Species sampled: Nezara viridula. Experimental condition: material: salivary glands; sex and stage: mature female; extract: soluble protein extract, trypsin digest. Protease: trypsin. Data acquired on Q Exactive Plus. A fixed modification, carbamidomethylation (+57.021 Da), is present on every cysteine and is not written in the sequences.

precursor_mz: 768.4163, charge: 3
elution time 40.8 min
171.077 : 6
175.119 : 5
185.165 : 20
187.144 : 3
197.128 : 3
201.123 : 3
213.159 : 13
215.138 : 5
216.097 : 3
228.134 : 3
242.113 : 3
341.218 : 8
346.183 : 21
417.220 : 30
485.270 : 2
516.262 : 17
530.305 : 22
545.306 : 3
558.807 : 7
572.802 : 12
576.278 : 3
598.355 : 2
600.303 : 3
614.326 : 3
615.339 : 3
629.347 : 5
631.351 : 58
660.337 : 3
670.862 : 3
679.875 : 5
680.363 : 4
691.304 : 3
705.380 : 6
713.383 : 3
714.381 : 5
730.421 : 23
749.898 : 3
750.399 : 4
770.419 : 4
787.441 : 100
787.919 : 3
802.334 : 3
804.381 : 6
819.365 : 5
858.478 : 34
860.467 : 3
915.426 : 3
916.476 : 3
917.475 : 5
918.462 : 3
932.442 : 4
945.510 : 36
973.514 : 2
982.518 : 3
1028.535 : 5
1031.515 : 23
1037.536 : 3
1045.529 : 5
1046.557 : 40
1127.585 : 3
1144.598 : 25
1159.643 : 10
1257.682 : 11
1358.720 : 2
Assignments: 175.119 y1, 185.165 a2, 187.144 internal LT-CO, 197.128 internal LT-H2O, 201.123 internal VT, 213.159 b2, 215.138 internal LT, 216.097 internal SAG, 228.134 internal VQ, 341.218 b3, 346.183 y3, 417.220 y4, 485.270 internal KQDI, 516.262 b9^2, 530.305 y5, 545.306 b5, 572.802 b10^2, 614.326 y6-NH3, 629.347 b11^2, 631.351 y6, 660.337 b6, 670.862 b12-H2O^2, 679.875 b12^2, 714.381 b13-H2O^2, 730.421 y7, 749.898 b14-H2O^2, 750.399 b14-H2O^2 M+1, 770.419 b7-H2O, 787.441 y8, 858.478 y9, 945.510 y10, 1031.515 b9, 1037.536 y20-NH3^2, 1046.557 y11, 1144.598 b10, 1159.643 y12, 1257.682 b11, 1358.720 b12
Ranked matches: {"LVQGFDKQDILTSAGVTLAGNR": 0.99}
Elemental formula: C100H167N29O33
Matched intensity: 85%
Protein: Profilin (NEZAVI_LOCUS6331, A0A9P0MMB5)
Residues: 46-67
Precursor neutral mass: 2302.227 Da
Stretches of unproven order: L1-V2, G4-F5, K7-D9, G20-N21